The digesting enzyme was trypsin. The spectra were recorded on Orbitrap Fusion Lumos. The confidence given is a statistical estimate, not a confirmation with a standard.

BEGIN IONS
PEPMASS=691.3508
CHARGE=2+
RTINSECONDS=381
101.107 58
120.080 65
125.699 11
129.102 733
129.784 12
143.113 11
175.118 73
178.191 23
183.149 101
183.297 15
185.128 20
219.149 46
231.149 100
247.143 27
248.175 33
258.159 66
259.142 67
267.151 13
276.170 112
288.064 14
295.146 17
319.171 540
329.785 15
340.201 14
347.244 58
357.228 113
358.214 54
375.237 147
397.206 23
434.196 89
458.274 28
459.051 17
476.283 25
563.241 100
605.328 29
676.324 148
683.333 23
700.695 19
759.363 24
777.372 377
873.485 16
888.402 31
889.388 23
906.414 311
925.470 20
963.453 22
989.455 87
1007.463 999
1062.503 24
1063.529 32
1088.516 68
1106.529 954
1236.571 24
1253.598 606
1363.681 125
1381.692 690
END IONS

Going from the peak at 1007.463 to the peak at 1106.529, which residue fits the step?
Spacing 99.066 -> valine (V), residue mass 99.068.

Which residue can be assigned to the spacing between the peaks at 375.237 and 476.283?
gap=101.046; residue=threonine (T); residue mass=101.048

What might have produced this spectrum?
KFVTETLEDGSR
Posterior probability: 0.99
Alternative assignments: none in contention

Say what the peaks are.
175.12 → y1 +R
319.17 → y3 +GS
434.20 → y4 +D
563.24 → y5 +E
676.32 → y6 +L
777.37 → y7 +T
906.41 → y8 +E
1007.46 → y9 +T
1106.53 → y10 +V
1253.60 → y11 +F
276.17 → b2 +KF
375.24 → b3 +V
476.28 → b4 +T
605.33 → b5 +E
1063.53 → b9
759.36 → y7-H2O
888.40 → y8-H2O
889.39 → y8-NH3
989.46 → y9-H2O
1088.52 → y10-H2O
1236.57 → y11-NH3
258.16 → b2-H2O
259.14 → b2-NH3
357.23 → b3-H2O
358.21 → b3-NH3
458.27 → b4-H2O
101.11 → a1
248.18 → a2
347.24 → a3
1381.69 → precursor
219.15 → FV-CO internal
247.14 → FV internal
120.08 → immonium F

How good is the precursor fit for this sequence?
The calculated m/z is 691.3515, so the error is -1.1 ppm.

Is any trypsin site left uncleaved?
1 found, after K1.

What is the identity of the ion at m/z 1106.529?
The ion at m/z 1106.529 is y10, corresponding to the last 10 residues (VTETLEDGSR), charge 1+.

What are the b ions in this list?
b2, b3, b4, b5 and b9.